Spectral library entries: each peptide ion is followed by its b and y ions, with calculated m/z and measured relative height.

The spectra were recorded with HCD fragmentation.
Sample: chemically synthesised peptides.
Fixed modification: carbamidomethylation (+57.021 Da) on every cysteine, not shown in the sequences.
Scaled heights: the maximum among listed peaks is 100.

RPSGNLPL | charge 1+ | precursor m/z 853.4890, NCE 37
229.155	100	y2
254.161	38	b2
341.193	8	b3
398.215	42	b4
512.258	81	b5
625.342	38	b6
697.388	15	y7
722.394	42	b7

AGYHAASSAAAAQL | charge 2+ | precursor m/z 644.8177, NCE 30
129.066	4	b2
132.102	3	y1
260.160	42	y2
331.198	9	y3
402.235	2	y4
408.685	29	b9^2
429.188	8	b4
444.204	100	b10^2
479.723	68	b11^2
500.225	22	b5
515.241	14	b12^2
544.309	9	y6
571.262	17	b6
658.294	13	b7
745.326	10	b8
816.363	38	b9
887.401	84	b10
958.438	72	b11
1029.475	48	b12
1157.533	3	b13

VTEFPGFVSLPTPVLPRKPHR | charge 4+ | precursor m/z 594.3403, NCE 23
201.123	5	b2
367.233	1	y9^3
433.267	12	y11^3
470.961	2	y12^3
477.234	2	b4
550.346	7	y9^2
600.870	3	y10^2
631.309	3	b6
633.376	6	y17^3
649.396	100	y11^2
682.398	2	y18^3
705.938	4	y12^2
749.454	17	y13^2
778.377	8	b7
798.988	2	y14^2
877.445	2	b8
964.477	4	b9
1077.562	1	b10

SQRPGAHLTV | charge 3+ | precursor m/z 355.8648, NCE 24
110.071	9	imm(H)
118.086	27	y1
186.603	9	b3^2
216.098	9	b2
219.134	31	y2
332.218	2	y3
347.698	4	y7^2
367.688	100	b7^2
372.199	17	b3
424.230	49	b8^2
425.748	32	y8^2
474.754	67	b9^2
489.778	23	y9^2
597.310	17	b6
694.388	5	y7
734.369	21	b7

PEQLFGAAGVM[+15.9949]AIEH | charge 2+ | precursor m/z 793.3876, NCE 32
156.077	32	y1
227.103	31	b2
285.119	11	y2
355.161	100	b3
398.203	6	y3
468.245	21	b4
469.241	13	y4
615.314	8	b5
743.372	5	b7
772.366	11	y7
814.409	4	b8
843.403	14	y8
914.440	9	y9
971.461	27	y10
1118.530	23	y11

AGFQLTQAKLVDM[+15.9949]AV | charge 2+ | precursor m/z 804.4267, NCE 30
118.086	10	y1
129.066	3	b2
189.123	16	y2
276.134	100	b3
336.159	18	y3
404.193	67	b4
451.186	20	y4
473.261	6	b9^2
517.277	42	b5
529.803	5	b10^2
618.325	20	b6
636.851	29	b12^2
663.338	6	y6
710.369	10	b13^2
745.887	5	b14^2
746.383	23	b7
791.433	30	y7
817.420	23	b8
862.470	33	y8
945.515	10	b9
990.529	22	y9
1058.599	33	b10
1091.577	72	y10
1157.668	40	b11
1204.661	37	y11
1272.695	22	b12

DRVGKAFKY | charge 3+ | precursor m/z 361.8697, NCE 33
182.081	76	y1
229.126	5	y3^2
272.135	100	b2
310.176	75	y2
314.182	34	b6^2
371.204	15	b3
387.716	14	b7^2
428.225	95	b4
451.764	17	b8^2
457.245	23	y3
528.282	22	y4
556.320	66	b5
627.357	39	b6
774.426	20	b7

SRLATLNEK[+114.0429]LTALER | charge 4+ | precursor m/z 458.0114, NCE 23
175.119	8	y1
209.126	15	y3^2
244.140	3	b2
244.645	14	y4^2
265.158	13	b5^2
295.169	16	y5^2
304.162	47	y2
321.700	13	b6^2
351.711	3	y6^2
357.224	7	b3
376.544	4	b9^3
378.722	3	b7^2
396.551	3	y9^3
417.246	81	y3
428.262	27	b4
434.245	8	y10^3
443.243	11	b8^2
447.921	11	b11^3
472.780	20	y7^2
488.283	86	y4
529.309	100	b5
537.301	20	y8^2
564.312	27	b9^2
589.330	76	y5
594.323	94	y9^2
620.854	22	b10^2
642.393	51	b6
650.865	19	y10^2
671.378	16	b11^2
702.414	26	y6
706.896	23	b12^2
756.436	9	b7
885.479	11	b8
944.552	5	y7

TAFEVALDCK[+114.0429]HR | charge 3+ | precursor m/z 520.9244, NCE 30
173.092	39	b2
175.119	8	y1
312.178	7	y2
320.160	6	b3
357.677	5	y4^2
415.190	7	y5^2
449.203	3	b4
471.732	18	y6^2
507.251	48	y7^2
548.271	2	b5
554.316	5	y3
556.785	76	y8^2
619.309	2	b6
621.306	47	y9^2
694.841	100	y10^2
714.346	15	y4
730.359	14	y11^2
829.373	25	y5
942.457	16	y6
1013.495	18	y7
1112.563	6	y8

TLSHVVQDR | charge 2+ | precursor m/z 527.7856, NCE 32
175.119	71	y1
215.139	29	b2
377.204	71	y6^2
418.204	18	y3
420.720	100	y7^2
439.230	18	b4
477.262	18	y8^2
517.273	82	y4
538.298	12	b5
616.341	82	y5
753.400	29	y6
840.432	82	y7
880.452	24	b8

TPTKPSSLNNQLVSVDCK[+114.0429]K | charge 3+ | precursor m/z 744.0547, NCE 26
147.113	3	y1
199.108	5	b2
300.155	3	b3
389.251	3	y2
425.708	2	y6^2
428.250	9	b4
463.751	3	b9^2
475.242	6	y7^2
520.772	7	b10^2
531.784	3	y8^2
549.281	17	y3
584.801	52	b11^2
641.344	32	b12^2
664.308	30	y4
690.878	13	b13^2
699.367	4	b7
734.394	7	b14^2
763.377	22	y5
812.451	7	b8
841.441	4	b16^2
850.409	100	y6
901.957	12	y15^2
926.494	8	b9
949.477	70	y7
1040.537	7	b10
1062.561	22	y8
1168.596	7	b11
1281.680	4	b12

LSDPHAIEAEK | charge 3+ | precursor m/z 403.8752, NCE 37
147.113	73	y1
201.123	8	b2
276.155	23	y2
316.150	2	b3
347.193	45	y3
399.211	100	y7^2
447.738	32	y8^2
476.235	27	y4
532.256	4	b10^2
550.262	2	b5
589.319	29	y5
621.299	6	b6
660.356	69	y6
797.415	20	y7
894.468	4	y8

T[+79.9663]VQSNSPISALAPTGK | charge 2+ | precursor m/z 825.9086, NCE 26
147.113	14	y1
204.134	9	y2
402.235	100	y4
473.272	35	y5
586.356	14	y6
657.393	11	y7
685.867	28	y14^2
744.425	22	y8
954.562	60	y10
1041.594	39	y11
1155.637	19	y12
1242.669	54	y13
1370.727	10	y14

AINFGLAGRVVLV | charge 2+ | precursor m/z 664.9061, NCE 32
118.086	6	y1
185.128	44	b2
231.170	40	y2
299.171	67	b3
446.240	7	b4
450.756	19	b9^2
500.290	6	b10^2
503.261	12	b5
549.825	2	b11^2
585.408	3	y5
616.345	3	b6
642.430	42	y6
687.382	2	b7
713.467	68	y7
826.551	26	y8
883.572	100	y9
900.505	8	b9
999.573	18	b10
1030.641	39	y10
1098.642	36	b11
1144.684	31	y11
1211.726	5	b12